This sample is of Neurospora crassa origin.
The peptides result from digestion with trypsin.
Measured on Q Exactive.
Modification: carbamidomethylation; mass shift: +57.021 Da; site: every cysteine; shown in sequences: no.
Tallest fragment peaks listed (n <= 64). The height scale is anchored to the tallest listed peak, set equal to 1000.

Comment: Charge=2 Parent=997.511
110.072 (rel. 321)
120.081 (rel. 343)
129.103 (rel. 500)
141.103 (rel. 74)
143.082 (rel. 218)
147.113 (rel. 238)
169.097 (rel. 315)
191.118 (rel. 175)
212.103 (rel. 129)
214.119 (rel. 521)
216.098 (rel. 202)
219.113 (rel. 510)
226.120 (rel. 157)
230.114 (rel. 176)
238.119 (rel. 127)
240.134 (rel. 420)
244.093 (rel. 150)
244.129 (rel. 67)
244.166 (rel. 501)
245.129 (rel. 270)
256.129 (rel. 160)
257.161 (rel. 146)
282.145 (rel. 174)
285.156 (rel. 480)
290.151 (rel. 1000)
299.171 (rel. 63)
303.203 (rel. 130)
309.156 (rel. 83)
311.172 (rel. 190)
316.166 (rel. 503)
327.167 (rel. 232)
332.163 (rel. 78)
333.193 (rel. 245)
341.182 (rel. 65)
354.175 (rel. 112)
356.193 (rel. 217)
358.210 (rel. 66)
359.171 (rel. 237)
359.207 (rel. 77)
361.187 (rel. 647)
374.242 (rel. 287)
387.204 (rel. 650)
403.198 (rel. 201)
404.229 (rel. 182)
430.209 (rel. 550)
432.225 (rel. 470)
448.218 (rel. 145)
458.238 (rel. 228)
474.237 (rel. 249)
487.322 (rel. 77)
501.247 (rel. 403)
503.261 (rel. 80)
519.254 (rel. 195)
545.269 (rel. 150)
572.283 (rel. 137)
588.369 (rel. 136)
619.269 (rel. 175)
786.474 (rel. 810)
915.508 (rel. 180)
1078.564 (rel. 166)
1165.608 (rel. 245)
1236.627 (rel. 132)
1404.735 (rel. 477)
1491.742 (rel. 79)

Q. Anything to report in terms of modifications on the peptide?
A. Modifications to report: none.

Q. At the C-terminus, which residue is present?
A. K = lysine.

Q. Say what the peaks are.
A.
  120.081 immonium F
  129.103 y1-H2O
  147.113 y1
  191.118 a2
  212.103 internal AAS-H2O
  214.119 internal AAA
  219.113 b2
  230.114 internal AAS
  238.119 internal ASP-H2O
  240.134 internal PAA
  256.129 internal ASP
  285.156 internal AAAA
  290.151 b3
  303.203 y3
  327.167 internal AASP
  333.193 a4
  361.187 b4
  374.242 y4
  404.229 a5
  432.225 b5
  487.322 y5
  503.261 b6
  572.283 b7-H2O
  588.369 y6
  619.269 internal PAASYE
  786.474 y8
  915.508 y9
  1078.564 y10
  1165.608 y11
  1236.627 y12
  1404.735 y14
  1491.742 y15

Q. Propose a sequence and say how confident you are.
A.
- FAAAAASPAASYEPTTIAGVK, 99%

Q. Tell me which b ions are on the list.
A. b2, b3, b4, b5 and b6.